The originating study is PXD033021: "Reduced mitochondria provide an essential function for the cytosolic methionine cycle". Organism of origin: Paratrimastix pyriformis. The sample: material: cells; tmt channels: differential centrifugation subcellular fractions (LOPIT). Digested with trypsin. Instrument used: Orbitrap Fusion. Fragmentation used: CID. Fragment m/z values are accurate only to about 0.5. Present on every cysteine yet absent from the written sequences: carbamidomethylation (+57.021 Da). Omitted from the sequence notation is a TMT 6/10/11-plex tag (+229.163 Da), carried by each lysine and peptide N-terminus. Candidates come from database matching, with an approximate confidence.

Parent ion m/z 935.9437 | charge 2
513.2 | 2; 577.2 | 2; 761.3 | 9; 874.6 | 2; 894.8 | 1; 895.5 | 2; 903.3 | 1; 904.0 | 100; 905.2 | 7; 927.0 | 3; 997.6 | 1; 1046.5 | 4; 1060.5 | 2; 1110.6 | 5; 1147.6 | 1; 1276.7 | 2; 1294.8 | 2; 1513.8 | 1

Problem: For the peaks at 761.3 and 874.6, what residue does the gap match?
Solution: The distance between the peaks is 113.3, which fits the residue mass of leucine or isoleucine (L/I), 113.1.

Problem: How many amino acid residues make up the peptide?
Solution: Number of residues: 13.

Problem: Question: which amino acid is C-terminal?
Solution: Arginine [R].

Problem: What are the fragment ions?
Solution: 577.2 y5, 761.3 b4, 874.6 b5, 927.0 p-H2O^2+, 1060.5 b6, 1110.6 y9, 1147.6 b7, 1276.7 b8-H2O, 1294.8 b8

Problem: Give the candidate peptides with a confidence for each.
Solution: QCQDIWSFPM(+15.99)TGR, very high

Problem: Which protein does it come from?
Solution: Beta-alanine synthase (PAPYR_7641, A0ABQ8UCJ0), residues 352 to 364.